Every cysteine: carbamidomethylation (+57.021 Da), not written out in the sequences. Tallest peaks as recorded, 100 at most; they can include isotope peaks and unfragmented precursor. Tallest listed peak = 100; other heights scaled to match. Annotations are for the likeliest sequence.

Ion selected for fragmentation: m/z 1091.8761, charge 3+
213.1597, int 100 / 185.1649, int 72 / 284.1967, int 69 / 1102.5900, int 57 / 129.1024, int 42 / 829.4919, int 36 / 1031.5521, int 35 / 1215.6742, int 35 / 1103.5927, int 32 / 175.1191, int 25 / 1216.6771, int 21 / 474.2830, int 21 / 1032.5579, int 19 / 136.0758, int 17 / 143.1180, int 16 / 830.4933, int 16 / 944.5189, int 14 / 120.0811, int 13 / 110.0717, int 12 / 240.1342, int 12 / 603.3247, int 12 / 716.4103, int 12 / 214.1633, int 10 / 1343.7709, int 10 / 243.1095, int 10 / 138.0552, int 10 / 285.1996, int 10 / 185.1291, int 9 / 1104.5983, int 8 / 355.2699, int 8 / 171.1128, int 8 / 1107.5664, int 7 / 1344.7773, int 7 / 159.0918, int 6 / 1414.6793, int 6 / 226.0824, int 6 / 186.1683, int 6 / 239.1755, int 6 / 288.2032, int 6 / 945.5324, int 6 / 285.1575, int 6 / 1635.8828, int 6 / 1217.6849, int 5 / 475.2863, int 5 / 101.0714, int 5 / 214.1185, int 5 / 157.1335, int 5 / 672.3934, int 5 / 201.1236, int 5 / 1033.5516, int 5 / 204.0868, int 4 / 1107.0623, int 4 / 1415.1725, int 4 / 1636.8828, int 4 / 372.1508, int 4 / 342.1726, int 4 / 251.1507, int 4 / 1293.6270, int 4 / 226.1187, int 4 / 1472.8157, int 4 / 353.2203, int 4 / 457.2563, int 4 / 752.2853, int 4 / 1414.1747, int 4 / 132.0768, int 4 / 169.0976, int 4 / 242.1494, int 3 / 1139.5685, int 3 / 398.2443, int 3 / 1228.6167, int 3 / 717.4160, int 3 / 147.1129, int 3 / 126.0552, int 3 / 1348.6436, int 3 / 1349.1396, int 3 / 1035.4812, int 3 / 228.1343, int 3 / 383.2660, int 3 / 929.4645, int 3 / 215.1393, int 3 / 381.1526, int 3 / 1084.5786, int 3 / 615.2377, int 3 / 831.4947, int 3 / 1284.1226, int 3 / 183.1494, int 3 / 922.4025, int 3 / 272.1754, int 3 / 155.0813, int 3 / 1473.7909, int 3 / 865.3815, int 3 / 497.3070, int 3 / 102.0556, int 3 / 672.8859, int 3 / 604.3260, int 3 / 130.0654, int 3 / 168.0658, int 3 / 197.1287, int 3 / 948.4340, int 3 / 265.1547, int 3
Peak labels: 175.1191 (y1 +R), 288.2032 (y2 +I), 474.2830 (y3 +W), 603.3247 (y4 +E), 716.4103 (y5 +L), 829.4919 (y6 +L), 944.5189 (y7 +D), 1031.5521 (y8 +S), 1102.5900 (y9 +A), 1215.6742 (y10 +L), 1343.7709 (y11 +K), 672.3934 (y11^2), 1472.8157 (y12 +E), 1635.8828 (y13 +Y), 213.1597 (b2 +VL), 284.1967 (b3 +A), 383.2660 (b4 +V), 497.3070 (b5 +N), 457.2563 (y3-NH3), 1084.5786 (y9-H2O), 185.1649 (a2), 355.2699 (a4), 143.1180 (int(AV-CO)), 157.1335 (int(LA-CO)), 171.1128 (int(AV)), 185.1291 (int(LA)), 214.1185 (int(VN)), 243.1095 (int(NQ)), 251.1507 (int(HL)), 285.1575 (int(AVN)), 372.1508 (int(NQE)), 381.1526 (int(NEH)), 101.0714 (immonium Q), 102.0556 (immonium E), 110.0717 (immonium H), 136.0758 (immonium Y), 159.0918 (immonium W), 186.1683 (a2+i), 214.1633 (b2+i), 285.1996 (b3+i), 475.2863 (y3+i), 604.3260 (y4+i), 717.4160 (y5+i), 830.4933 (y6+i), 831.4947 (y6+2i), 1032.5579 (y8+i), 1103.5927 (y9+i), 1104.5983 (y9+2i), 1216.6771 (y10+i), 1217.6849 (y10+2i), 1344.7773 (y11+i), 1636.8828 (y13+i)
Best hit: VLAVNQENEHLM[+15.9949]EDYEKLASDLLEWIR [99%]
PTMs: oxidation on M12
Theoretical neutral mass: 3272.6023 Da
Matched intensity: 77%
Bond coverage: 17 of 26
Precursor neutral mass: 3272.606 Da
Stretches of unproven order: V1-L2, Q6-D14

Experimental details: The sample was obtained from Homo sapiens. The sample: material: primary fibroblasts; treatment: untreated control; extract: cytoplasmic fraction; method: LC-MS/MS data-dependent, Q Exactive, label-free. Enzyme: trypsin. Ion dissociation was performed by HCD.